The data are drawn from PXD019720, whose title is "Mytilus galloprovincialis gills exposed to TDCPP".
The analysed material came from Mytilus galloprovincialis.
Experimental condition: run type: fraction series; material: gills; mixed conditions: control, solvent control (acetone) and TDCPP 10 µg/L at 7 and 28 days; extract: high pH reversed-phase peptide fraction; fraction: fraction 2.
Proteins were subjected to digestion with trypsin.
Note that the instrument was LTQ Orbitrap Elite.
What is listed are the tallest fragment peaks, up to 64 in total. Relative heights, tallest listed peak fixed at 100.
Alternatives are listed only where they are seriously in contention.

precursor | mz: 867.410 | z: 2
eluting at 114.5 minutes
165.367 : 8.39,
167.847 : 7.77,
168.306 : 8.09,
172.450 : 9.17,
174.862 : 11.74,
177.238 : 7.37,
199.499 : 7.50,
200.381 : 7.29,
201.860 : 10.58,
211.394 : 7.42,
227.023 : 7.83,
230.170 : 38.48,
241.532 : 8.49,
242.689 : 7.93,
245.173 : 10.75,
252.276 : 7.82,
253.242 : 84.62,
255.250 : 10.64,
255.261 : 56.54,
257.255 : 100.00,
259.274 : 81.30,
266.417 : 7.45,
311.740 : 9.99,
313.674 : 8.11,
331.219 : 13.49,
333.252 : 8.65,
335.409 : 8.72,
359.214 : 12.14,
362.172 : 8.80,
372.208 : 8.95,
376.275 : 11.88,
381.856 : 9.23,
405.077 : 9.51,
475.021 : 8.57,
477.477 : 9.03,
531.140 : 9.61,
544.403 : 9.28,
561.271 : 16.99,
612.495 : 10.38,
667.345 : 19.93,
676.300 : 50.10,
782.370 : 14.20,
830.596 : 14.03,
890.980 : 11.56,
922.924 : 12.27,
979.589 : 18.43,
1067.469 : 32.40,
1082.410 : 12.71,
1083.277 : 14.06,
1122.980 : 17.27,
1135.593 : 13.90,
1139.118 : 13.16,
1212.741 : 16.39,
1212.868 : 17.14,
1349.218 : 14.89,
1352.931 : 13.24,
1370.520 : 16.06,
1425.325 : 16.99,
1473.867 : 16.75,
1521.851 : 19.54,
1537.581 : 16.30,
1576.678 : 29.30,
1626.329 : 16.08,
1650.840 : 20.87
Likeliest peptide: (tmt)-ESDDIYDMC(cam)K(tmt) (secure, 99%)
Modifications: a TMT 6/10/11-plex tag on the N-terminus, carbamidomethylation on C9 and a TMT 6/10/11-plex tag on K10; Explained intensity: 18%; Bond coverage: 6 of 9; From protein: Uncharacterized protein (MGAL_10B006037, A0A8B6E3I9); Location: 101-110; Precursor neutral mass: 1732.805 Da
Peak annotations:
230.170,intact tag
331.219,a1
359.214,b1
376.275,y1
561.271,b3
667.345,y3
676.300,b4
782.370,y4
1067.469,b7